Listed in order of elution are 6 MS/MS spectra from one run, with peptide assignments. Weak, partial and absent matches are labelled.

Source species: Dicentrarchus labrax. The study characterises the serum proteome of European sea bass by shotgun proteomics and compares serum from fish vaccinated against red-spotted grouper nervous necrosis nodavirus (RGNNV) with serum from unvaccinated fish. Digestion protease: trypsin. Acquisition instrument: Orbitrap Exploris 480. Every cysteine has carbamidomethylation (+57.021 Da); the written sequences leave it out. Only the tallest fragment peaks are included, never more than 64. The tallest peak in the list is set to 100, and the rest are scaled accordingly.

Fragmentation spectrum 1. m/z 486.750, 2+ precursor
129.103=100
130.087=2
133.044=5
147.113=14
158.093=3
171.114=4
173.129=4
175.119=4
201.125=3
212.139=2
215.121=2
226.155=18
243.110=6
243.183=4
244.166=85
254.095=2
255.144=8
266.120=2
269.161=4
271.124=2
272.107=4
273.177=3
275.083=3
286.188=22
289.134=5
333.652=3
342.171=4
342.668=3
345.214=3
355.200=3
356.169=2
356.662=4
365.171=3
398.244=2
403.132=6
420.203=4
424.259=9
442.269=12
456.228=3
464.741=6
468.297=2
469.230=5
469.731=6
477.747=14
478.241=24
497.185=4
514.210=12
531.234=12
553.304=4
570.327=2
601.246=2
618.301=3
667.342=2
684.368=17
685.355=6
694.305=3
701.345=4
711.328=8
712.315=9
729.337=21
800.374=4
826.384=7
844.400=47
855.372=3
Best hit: KCNQPTPK (confidence 99%)
What each peak is: 129.103: y1-H2O, 244.166: y2, 844.400: y7, 478.241: precursor-NH3++, 729.337: b6, 226.155: y2-H2O, 684.368: y6, 147.113: y1, 477.747: precursor-H2O++, 442.269: y4, 514.210: b4-NH3, 531.234: b4, 712.315: b6-NH3, 424.259: y4-H2O, 711.328: b6-H2O, 826.384: b7, 243.110: NQ internal, 289.134: b2, 133.044: C(cam) immonium, 701.345: a6, 356.662: b6-NH3++, 553.304: y5-NH3, 272.107: b2-NH3, 345.214: y3, 275.083: CN internal, 365.171: b6++, 356.169: b6-H2O++, 271.124: b2-H2O, 130.087: y1-NH3, 266.120: b4++, 667.342: y6-NH3, 570.327: y5

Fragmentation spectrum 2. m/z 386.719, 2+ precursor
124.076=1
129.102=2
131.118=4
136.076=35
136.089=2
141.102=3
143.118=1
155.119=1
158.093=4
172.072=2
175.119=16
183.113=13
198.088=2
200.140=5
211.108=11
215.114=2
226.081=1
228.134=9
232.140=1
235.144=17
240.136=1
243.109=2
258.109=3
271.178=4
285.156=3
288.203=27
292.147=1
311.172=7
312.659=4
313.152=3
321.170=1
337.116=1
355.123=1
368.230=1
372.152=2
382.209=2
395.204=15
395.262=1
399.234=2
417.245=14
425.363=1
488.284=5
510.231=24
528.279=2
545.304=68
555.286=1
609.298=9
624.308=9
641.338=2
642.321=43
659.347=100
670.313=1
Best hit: INGAEIR (confidence 80%) or LNGAEIR (confidence 20%)
What each peak is (best match): 659.347: y6, 545.304: y5, 642.321: y6-NH3, 288.203: y2, 175.119: y1, 417.245: y3, 211.108: b2-NH3, 228.134: b2, 200.140: a2, 488.284: y4, 271.178: y2-NH3, 158.093: y1-NH3, 258.109: GAE internal, 285.156: b3, 641.338: y6-H2O, 172.072: NG internal, 372.152: NGAE internal, 528.279: y5-NH3, 399.234: y3-H2O, 243.109: NGA internal, 321.170: y6-H2O++

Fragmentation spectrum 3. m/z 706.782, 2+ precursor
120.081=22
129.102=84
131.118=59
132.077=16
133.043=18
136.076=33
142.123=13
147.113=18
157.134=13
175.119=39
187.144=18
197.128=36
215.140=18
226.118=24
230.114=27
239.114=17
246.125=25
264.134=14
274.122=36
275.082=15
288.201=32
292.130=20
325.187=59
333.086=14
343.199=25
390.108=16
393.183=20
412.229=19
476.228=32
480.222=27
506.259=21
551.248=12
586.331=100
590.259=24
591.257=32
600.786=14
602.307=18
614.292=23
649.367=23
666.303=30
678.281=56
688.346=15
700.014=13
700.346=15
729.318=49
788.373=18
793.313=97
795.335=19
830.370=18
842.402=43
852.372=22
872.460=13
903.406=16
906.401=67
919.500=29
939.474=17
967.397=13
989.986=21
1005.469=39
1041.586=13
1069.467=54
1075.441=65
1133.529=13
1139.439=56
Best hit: LCGDDGEWSAM(ox)R (confidence 90%)
What each peak is: 1075.441: y10-CH4SO, 1139.439: y10, 175.119: y1, 274.122: b2, 666.303: y5, 480.222: y4, 246.125: a2, 852.372: y7, 795.335: y6, 602.307: y5-CH4SO, 788.373: y7-CH4SO, 133.043: C(cam) immonium, 967.397: y8

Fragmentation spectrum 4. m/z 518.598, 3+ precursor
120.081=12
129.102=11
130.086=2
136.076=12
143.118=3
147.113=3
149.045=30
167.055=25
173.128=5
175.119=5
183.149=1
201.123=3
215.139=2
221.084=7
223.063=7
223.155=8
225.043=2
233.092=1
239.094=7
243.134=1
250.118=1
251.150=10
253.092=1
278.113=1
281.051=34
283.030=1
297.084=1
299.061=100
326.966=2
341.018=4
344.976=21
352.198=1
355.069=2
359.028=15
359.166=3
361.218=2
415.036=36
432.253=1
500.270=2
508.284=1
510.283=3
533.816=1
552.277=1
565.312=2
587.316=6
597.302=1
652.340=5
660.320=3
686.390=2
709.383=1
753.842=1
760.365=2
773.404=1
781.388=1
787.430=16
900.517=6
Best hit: SLEKSDIESGFSVR (confidence 90%)
What each peak is: 120.081: F immonium, 175.119: y1, 173.128: a2, 652.340: y6, 660.320: b6, 201.123: b2, 565.312: y5, 361.218: y3, 508.284: y4, 773.404: b7, 781.388: y7

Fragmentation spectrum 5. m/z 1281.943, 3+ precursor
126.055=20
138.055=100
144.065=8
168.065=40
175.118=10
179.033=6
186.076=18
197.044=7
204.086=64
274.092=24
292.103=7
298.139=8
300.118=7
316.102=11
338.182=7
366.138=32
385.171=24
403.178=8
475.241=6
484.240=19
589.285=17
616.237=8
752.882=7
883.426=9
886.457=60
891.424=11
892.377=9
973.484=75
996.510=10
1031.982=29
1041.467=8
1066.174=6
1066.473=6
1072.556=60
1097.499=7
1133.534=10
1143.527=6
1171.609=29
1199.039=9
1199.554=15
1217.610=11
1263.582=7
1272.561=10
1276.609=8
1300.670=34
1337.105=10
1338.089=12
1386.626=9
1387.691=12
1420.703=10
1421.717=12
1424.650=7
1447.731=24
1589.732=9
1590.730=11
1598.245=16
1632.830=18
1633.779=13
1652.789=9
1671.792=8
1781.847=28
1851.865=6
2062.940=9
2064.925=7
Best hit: DSISVFPHISHTVTMEPDSMGQFEVVSPTVNHYR (confidence 99%)
What each peak is: 973.484: y8, 886.457: y7, 1072.556: y9, 1300.670: y11, 1171.609: y10, 1031.982: y18++, 1781.847: b16, 1447.731: y12, 385.171: b4-H2O, 484.240: b5-H2O, 1632.830: y14, 589.285: y4, 1598.245: y28++, 1421.717: b13 isotope, 891.424: b16++, 175.118: y1, 1337.105: b24++, 996.510: b9, 1272.561: b23++, 1420.703: b13, 1199.039: b22++, 1386.626: b25++, 1589.732: y28-NH3++, 2062.940: y18, 883.426: b8, 1652.789: b15, 298.139: b3-H2O, 1671.792: y29++, 403.178: b4, 616.237: PDSMGQ internal, 1263.582: b23-H2O++, 1424.650: y25++, 1097.499: b20-H2O++, 300.118: PDS internal, 338.182: y2, 475.241: y3

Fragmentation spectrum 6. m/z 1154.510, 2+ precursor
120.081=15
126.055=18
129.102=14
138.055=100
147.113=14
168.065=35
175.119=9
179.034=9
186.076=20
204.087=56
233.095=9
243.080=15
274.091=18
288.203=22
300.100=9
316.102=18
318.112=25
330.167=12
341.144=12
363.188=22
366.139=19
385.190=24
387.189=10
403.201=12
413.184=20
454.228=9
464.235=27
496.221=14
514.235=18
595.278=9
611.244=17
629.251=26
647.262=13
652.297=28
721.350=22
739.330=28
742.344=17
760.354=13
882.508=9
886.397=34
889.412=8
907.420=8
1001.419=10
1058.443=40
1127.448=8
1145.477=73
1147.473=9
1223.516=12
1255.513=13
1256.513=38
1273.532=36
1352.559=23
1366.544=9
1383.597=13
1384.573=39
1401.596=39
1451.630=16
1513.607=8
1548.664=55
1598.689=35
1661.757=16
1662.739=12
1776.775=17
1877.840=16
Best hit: EMGLTDLFQQSGDFSGMTSEK (confidence 99%)
What each peak is: 1145.477: y11, 1548.664: y14, 1058.443: y10, 1401.596: y13, 1384.573: y13-NH3, 1256.513: y12-NH3, 1273.532: y12, 886.397: y8, 739.330: y7, 652.297: y6, 464.235: y4, 318.112: b3, 363.188: y3, 413.184: b4-H2O, 514.235: b5-H2O, 742.344: b7-H2O, 1776.775: y16, 1661.757: y15, 243.080: b2-H2O, 120.081: F immonium, 147.113: y1, 129.102: y1-H2O, 760.354: b7, 330.167: LTD internal, 403.201: MGLT internal, 1001.419: y9, 387.189: GLTD internal, 300.100: b3-H2O, 233.095: a2, 595.278: y5, 907.420: b8, 889.412: b8-H2O